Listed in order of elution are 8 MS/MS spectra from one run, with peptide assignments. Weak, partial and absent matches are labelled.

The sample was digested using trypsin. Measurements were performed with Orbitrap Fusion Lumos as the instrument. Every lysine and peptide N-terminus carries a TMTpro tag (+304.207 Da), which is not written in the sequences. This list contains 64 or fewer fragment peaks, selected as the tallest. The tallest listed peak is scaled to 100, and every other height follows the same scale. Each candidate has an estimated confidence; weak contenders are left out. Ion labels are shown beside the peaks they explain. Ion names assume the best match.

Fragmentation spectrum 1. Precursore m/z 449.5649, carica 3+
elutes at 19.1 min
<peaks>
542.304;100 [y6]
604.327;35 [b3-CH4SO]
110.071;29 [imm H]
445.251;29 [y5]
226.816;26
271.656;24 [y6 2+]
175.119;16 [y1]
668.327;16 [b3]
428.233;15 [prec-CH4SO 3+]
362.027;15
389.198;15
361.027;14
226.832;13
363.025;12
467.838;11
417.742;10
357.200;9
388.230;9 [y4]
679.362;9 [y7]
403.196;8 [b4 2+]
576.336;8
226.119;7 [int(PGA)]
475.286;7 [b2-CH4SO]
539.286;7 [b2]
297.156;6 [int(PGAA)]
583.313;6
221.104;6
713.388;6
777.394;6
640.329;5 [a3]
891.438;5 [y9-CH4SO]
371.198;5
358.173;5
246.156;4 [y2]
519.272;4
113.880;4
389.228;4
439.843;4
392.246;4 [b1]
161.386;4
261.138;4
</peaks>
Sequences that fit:
1. SM[Oxidation]EHPGAAAR, very high

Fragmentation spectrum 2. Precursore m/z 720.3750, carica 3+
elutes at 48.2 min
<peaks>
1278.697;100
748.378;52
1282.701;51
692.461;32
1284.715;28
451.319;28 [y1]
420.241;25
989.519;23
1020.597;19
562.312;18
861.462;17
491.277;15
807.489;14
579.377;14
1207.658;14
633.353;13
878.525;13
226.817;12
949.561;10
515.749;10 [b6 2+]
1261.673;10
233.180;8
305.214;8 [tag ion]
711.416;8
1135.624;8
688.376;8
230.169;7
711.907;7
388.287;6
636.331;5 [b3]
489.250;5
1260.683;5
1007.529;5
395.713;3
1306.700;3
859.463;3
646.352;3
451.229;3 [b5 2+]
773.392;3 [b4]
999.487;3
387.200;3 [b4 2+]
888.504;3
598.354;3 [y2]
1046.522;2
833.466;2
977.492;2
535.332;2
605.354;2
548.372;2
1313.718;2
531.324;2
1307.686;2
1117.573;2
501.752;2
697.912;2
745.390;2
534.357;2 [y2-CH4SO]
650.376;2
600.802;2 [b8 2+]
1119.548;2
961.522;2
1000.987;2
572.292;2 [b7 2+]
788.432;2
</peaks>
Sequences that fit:
1. EMAHQELGMEVM[Oxidation]K selected as M+2, moderate
2. EMAHQELGM[Oxidation]EVMK selected as M+2, very low

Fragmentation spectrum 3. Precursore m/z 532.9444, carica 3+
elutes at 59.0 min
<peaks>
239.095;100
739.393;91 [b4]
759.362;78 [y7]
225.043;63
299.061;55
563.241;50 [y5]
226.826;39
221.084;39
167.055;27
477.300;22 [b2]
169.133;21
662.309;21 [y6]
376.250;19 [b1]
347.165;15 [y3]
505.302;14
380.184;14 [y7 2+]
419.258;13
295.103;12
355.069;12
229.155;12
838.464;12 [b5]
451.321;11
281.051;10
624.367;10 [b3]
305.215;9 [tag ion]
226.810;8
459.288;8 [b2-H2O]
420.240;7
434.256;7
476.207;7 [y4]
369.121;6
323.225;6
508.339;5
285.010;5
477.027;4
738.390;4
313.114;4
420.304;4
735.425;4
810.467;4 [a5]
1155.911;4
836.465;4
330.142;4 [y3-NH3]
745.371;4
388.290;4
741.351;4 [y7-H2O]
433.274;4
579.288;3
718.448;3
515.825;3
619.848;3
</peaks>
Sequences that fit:
1. ATFDVPVSEGDR, very high
Protein: DUF4097 domain-containing protein (Bd2093, Q6MLC0)

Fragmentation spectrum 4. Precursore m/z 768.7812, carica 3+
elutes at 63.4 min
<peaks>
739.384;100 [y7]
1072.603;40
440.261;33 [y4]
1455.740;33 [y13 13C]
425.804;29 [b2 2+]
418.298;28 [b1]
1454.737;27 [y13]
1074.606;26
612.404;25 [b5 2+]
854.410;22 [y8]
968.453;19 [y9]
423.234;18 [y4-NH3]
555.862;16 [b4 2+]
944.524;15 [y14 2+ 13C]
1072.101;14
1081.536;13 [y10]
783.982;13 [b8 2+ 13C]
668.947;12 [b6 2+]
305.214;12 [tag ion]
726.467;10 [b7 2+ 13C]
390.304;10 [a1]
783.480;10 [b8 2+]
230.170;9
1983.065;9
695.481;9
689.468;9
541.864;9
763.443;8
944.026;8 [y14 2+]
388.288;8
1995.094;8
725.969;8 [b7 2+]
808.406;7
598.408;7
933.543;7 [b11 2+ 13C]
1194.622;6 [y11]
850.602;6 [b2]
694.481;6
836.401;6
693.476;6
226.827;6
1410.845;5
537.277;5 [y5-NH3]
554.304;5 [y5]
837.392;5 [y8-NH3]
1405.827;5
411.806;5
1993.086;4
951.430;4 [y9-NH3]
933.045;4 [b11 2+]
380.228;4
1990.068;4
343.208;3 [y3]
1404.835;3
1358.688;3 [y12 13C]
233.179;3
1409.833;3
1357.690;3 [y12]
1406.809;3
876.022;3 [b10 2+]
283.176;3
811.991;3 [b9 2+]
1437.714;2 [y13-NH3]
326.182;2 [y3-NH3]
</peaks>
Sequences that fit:
1. IKPYLLNN[Deamidated]GQNPPAR, very high

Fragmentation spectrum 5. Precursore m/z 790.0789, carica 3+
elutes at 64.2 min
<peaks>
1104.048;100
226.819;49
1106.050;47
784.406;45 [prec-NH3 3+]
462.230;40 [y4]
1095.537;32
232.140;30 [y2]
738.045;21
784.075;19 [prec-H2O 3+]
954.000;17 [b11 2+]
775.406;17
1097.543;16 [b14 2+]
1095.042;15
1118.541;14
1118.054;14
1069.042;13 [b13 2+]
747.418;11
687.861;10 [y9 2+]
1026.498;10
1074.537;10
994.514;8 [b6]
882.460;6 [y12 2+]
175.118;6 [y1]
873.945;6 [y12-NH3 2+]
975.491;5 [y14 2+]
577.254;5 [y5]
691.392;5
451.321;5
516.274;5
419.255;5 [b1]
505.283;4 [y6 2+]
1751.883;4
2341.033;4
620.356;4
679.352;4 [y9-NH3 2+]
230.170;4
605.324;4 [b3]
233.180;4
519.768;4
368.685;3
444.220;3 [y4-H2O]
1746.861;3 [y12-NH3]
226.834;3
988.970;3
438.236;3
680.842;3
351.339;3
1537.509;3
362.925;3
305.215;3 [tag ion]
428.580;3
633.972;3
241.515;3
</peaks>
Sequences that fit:
1. NGEFIEITEKDTEGR with a sodium ion in place of a proton (+21.982 Da); the site is not settled, high

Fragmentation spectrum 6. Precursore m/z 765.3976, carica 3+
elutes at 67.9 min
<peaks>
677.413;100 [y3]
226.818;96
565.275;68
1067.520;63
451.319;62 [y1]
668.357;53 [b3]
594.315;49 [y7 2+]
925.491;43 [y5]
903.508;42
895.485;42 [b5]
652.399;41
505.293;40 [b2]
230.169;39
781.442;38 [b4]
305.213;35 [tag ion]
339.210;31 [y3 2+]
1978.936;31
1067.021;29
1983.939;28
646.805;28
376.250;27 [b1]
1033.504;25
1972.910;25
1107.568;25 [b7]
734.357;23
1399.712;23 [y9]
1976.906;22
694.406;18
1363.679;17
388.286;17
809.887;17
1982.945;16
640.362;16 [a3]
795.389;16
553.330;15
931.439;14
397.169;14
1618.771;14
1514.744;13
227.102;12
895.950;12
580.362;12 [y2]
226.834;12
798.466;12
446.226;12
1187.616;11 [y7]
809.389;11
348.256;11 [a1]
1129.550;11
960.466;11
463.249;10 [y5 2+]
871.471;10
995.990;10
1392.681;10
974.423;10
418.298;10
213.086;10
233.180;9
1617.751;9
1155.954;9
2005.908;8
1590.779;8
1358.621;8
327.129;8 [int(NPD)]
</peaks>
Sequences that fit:
1. AEYINPDYVPEPEK with a sodium ion in place of a proton (+21.982 Da); the site is not settled, high
Protein: Citrate synthase (cit, Q6MK98)

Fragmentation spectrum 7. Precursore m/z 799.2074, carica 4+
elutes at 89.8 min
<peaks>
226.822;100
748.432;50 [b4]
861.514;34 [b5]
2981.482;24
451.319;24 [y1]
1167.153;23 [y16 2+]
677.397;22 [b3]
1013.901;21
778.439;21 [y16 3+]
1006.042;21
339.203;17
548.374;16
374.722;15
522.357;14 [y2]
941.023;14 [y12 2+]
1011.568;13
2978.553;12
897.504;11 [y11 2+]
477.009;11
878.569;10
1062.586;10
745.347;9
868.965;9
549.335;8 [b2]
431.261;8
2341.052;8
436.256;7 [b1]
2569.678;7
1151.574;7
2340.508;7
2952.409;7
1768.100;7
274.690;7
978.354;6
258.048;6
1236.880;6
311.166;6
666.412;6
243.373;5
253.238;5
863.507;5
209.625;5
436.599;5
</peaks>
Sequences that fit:
1. MLQALPLIESGAADKFNLEAK with a sodium ion in place of a proton (+21.982 Da) (unlocalised), low

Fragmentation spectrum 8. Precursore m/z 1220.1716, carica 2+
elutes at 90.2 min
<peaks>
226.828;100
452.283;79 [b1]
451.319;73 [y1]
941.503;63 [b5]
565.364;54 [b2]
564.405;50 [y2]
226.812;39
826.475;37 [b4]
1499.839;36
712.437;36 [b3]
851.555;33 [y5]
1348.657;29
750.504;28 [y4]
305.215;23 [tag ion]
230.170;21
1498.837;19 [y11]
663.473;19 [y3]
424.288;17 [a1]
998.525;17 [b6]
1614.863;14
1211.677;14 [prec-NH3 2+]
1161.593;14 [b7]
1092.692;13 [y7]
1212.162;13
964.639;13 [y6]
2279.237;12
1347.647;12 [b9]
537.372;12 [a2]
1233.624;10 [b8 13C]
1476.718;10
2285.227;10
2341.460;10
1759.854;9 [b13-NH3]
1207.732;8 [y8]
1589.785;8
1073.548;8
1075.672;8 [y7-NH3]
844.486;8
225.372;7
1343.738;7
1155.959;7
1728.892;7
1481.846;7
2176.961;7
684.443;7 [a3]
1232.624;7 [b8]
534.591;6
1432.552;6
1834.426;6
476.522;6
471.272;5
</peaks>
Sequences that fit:
1. FLFNN[Deamidated]GYADQITSVLK, very high